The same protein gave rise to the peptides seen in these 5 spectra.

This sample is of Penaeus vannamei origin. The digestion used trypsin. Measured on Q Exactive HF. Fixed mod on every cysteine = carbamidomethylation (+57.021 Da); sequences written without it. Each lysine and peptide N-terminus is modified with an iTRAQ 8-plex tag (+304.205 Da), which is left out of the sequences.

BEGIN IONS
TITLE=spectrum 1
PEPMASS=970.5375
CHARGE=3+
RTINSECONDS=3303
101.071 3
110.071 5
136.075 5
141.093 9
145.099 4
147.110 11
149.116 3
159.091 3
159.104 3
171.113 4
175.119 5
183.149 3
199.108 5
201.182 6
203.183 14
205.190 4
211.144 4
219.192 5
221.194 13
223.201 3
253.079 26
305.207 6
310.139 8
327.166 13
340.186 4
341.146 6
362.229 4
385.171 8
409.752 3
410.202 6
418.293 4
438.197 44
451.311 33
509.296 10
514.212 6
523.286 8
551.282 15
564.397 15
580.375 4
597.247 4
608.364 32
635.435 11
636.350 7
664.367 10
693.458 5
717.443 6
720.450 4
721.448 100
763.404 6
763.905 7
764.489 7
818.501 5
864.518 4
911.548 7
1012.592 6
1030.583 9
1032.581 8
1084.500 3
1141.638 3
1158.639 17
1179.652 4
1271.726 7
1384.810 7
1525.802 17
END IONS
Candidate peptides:
  GFVLPPDQIIPTGEETFEALK (firm)
Interpreted peaks:
imm. Q: 101.071
internal PT-CO: 171.113
internal LP-CO: 183.149
internal PT: 199.108
internal LP: 211.144
internal PPD: 310.139
internal PDQ: 341.146
b1: 362.229
internal PTGE: 385.171
internal PPDQ: 438.197
y1: 451.311
b2: 509.296
internal PTGEE: 514.212
internal PPDQI: 551.282
y2: 564.397
a3: 580.375
b3: 608.364
y3: 635.435
internal PPDQII: 664.367
a4: 693.458
b4: 721.448
y11++: 763.404
y11++ 13C: 763.905
y4: 764.489
b5: 818.501
y5: 911.548
y6: 1012.592
b7: 1030.583
y7: 1141.638
b8: 1158.639
b9: 1271.726
b10: 1384.810
y11: 1525.802

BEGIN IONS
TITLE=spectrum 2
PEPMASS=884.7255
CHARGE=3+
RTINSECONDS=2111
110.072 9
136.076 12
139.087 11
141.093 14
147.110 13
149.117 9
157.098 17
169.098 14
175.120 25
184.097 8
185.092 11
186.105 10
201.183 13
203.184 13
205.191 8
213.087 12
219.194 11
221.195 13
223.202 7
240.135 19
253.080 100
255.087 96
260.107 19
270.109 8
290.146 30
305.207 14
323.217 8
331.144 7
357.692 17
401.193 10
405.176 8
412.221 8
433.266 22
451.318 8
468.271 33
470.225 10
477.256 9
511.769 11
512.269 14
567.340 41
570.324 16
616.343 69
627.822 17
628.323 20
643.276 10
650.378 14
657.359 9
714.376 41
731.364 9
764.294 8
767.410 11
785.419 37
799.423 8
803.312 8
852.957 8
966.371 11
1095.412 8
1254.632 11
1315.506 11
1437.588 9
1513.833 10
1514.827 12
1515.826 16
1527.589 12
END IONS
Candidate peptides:
  YVM(ox)PSINPDGYEYCHTDDR (firm)
Interpreted peaks:
imm. H: 110.072
imm. Y: 136.076
y1: 175.120
internal PDG: 270.109
y2: 290.146
y3: 405.176
internal PSIN: 412.221
b1: 468.271
b2: 567.340
y5: 643.276
b3-CH4SO: 650.378
b3: 714.376
y12++: 764.294
y6: 803.312
y7: 966.371
y8: 1095.412
y10: 1315.506
y12: 1527.589

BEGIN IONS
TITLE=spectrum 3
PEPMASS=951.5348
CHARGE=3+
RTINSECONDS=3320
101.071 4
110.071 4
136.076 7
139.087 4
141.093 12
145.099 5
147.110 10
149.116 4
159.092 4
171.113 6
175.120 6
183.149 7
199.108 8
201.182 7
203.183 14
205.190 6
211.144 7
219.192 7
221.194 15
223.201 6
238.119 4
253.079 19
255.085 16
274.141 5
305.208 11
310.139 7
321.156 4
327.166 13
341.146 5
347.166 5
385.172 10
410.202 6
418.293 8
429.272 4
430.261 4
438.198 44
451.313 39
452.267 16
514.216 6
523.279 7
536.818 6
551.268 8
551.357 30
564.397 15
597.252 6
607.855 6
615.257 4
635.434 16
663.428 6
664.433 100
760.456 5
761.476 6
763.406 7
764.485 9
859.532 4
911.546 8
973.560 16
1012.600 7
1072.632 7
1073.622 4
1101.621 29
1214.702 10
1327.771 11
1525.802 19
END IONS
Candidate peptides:
  FVLPPDQIIPTGEETFEALK (firm)
Interpreted peaks:
imm. Q: 101.071
internal PT-CO: 171.113
internal LP-CO: 183.149
internal PT: 199.108
internal LP: 211.144
internal PPD: 310.139
internal PDQ: 341.146
internal PTGE: 385.172
internal PPDQ: 438.198
y1: 451.313
b2: 551.357
y2: 564.397
internal PTGEET: 615.257
y3: 635.434
b3: 664.433
b4: 761.476
y11++: 763.406
y4: 764.485
y5: 911.546
b6: 973.560
y6: 1012.600
a7: 1073.622
b7: 1101.621
b8: 1214.702
b9: 1327.771
y11: 1525.802

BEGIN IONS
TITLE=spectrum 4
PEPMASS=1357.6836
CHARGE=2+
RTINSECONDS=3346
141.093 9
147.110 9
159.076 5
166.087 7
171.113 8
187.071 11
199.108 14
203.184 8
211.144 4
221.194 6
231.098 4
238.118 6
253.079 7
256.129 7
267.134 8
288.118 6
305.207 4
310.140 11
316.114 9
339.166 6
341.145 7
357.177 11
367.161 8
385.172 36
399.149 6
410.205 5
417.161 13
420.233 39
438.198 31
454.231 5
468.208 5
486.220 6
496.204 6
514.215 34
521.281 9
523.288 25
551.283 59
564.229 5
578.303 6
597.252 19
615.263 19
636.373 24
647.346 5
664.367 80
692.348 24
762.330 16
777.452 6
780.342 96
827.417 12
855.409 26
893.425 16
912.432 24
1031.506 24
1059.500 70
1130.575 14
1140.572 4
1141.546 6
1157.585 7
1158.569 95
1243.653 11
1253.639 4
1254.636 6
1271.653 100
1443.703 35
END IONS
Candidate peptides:
  DTGNYGFVLPPDQIIPTGEETF (firm)
Interpreted peaks:
internal TG: 159.076
y1: 166.087
internal PT-CO: 171.113
internal GE: 187.071
internal PT: 199.108
internal LP: 211.144
internal ET: 231.098
internal PTG-H2O: 238.118
internal PTG: 256.129
y2: 267.134
internal TGE: 288.118
internal PPD: 310.140
internal GEE: 316.114
internal PDQ: 341.145
internal DQI: 357.177
internal PTGE: 385.172
internal TGEE: 417.161
b1: 420.233
internal PPDQ: 438.198
internal PDQI: 454.231
internal PTGEE: 514.215
b2: 521.281
internal PPDQI: 551.283
y5-H2O: 564.229
b3: 578.303
internal PTGEET: 615.263
internal PPDQII: 664.367
b4: 692.348
y7-H2O: 762.330
y7: 780.342
a5: 827.417
b5: 855.409
y8: 893.425
b6: 912.432
a7: 1031.506
b7: 1059.500
a8: 1130.575
b8-H2O: 1140.572
b8-NH3: 1141.546
b8: 1158.569
a9: 1243.653
b9-H2O: 1253.639
b9-NH3: 1254.636
b9: 1271.653
y13: 1443.703

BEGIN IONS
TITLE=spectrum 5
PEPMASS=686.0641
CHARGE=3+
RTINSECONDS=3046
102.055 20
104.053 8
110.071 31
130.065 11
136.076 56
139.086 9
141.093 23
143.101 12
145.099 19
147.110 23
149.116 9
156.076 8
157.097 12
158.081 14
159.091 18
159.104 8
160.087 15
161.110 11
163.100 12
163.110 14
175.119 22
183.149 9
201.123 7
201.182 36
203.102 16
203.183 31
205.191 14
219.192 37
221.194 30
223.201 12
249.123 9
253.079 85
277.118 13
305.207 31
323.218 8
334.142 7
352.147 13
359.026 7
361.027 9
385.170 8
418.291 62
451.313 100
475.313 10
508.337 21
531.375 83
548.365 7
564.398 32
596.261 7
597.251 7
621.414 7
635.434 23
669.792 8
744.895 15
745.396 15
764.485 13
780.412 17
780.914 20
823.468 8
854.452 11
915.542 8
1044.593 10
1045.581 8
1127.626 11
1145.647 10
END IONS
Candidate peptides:
  IIPTGEETFEALK (firm)
Interpreted peaks:
imm. E: 102.055
internal PTGE: 385.170
b1: 418.291
y1: 451.313
b2: 531.375
y2: 564.398
y3: 635.434
y4: 764.485
b6: 915.542
b7: 1044.593
b8-H2O: 1127.626
b8: 1145.647

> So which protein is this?
Carboxypeptidase B (C7M84_024973, A0A3R7SYN4).

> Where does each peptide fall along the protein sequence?
YVMPSINPDGYEYCHTDDR (22-40), DTGNYGFVLPPDQIIPTGEETF (191-212), GFVLPPDQIIPTGEETFEALK (196-216), FVLPPDQIIPTGEETFEALK (197-216), IIPTGEETFEALK (204-216).

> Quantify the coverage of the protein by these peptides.
20% of the protein: 45 of 229 residues.